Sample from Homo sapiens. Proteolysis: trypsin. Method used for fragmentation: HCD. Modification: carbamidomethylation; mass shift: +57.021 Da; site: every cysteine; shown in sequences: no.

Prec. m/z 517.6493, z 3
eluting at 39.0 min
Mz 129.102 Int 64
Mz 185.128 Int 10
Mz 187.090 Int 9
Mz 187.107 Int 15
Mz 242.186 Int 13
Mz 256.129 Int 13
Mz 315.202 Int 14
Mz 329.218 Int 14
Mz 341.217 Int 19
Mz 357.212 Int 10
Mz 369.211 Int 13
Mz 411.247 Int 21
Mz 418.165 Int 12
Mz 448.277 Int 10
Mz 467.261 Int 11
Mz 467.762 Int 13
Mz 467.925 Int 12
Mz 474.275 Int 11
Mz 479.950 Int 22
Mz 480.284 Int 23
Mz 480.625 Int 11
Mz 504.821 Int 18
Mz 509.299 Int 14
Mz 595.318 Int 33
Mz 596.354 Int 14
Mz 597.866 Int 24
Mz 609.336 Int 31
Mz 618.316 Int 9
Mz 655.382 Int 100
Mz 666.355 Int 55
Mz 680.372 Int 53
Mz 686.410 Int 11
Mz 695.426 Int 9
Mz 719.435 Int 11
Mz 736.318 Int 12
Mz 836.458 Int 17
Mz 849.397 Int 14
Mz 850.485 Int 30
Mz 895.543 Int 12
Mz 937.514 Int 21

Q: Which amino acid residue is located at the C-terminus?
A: Arginine (R)

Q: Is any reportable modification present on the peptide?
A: Nope.

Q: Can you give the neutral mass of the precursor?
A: 1549.926 Da, where the mass equals 3 times (m/z − 1.00728).

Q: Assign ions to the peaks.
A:
m/z 596.354: y5
m/z 695.426: y6 +V
m/z 895.543: y8 +SL
m/z 448.277: y8++
m/z 504.821: y9++ +L
m/z 597.866: y11++ +SV
m/z 655.382: y12++ +D
m/z 719.435: y13++ +K
m/z 242.186: b2 +LK
m/z 357.212: b3 +D
m/z 329.218: a3

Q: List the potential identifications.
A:
#1 LKDSVLSLVHVKGR (99%)

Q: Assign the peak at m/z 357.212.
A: The signal at m/z 357.212 is annotated b3: the first 3 residues (LKD), charge 1+.

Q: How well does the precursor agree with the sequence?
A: The deviation from the calculated m/z of 517.6507 is -2.8 ppm.

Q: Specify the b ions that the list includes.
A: b2 and b3.

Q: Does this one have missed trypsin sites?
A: Yes: after K2 and K12 (2 in all).